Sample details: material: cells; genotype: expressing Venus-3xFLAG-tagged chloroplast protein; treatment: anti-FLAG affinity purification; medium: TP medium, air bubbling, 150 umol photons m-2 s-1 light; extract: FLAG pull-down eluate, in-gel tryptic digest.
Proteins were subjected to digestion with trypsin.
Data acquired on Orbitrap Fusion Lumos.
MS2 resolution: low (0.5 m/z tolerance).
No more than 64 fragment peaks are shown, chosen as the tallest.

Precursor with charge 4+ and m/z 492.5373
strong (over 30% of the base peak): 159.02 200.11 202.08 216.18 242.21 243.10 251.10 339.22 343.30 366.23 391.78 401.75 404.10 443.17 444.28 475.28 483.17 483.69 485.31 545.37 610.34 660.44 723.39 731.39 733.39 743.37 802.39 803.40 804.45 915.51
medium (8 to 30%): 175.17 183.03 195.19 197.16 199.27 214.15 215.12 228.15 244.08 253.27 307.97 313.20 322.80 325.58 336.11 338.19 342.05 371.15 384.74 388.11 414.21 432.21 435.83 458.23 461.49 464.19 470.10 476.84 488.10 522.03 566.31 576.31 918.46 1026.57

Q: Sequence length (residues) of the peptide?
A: 18 amino acid residues.

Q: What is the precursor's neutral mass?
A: 1966.120 Da [(m/z − 1.00728) × 4].

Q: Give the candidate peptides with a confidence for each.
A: QAAIKDLLAQLAADIKER
Assignment confidence: confident

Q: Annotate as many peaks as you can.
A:
ion	m/z
y7+	802.39
y8+	915.51
y4+	545.37
b2+	200.11
y6+	731.39
y7++	401.75
y5+	660.44
b7-NH3+	723.39
b4-H2O+ or y6++	366.23
y7+ iso1	803.40
y8++	458.23
y1+	175.17
y9-NH3+	1026.57
p-H2O++++	488.10
b2-NH3+	183.03
y3+	432.21
y3-H2O+	414.21

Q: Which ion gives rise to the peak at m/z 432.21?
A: The ion observed at m/z 432.21 is y3+. It represents the last 3 residues (KER), charge 1+.

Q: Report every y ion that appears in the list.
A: y1, y3, y4, y5, y6, y7 and y8.